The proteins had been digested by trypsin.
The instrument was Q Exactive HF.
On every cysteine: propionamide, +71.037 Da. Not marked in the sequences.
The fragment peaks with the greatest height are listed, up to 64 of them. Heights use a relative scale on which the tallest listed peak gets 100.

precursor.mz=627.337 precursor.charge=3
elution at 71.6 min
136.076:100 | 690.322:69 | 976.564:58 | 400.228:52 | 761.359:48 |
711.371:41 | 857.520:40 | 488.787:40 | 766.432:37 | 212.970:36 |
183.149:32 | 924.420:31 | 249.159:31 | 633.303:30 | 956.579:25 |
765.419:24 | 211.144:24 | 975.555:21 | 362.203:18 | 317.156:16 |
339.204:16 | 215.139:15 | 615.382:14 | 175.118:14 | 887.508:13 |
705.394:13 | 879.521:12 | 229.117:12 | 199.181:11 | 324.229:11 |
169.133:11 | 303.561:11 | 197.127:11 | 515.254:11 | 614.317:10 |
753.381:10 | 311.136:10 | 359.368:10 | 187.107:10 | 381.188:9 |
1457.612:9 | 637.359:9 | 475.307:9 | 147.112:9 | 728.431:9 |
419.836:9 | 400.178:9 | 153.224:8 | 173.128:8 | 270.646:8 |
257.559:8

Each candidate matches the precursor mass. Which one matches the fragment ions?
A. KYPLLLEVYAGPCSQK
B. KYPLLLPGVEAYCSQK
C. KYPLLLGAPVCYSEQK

Answer: A

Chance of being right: 99%
Annotated peaks:
- Imm-Y, 136.076
- y1, 147.112
- y5^2+, 317.156
- int(PLL), 324.229
- y3, 362.203
- y7^2+, 381.188
- b5, 615.382
- y5, 633.303
- y6, 690.322
- y7, 761.359
- b7, 857.520
- y8, 924.420
- b8, 956.579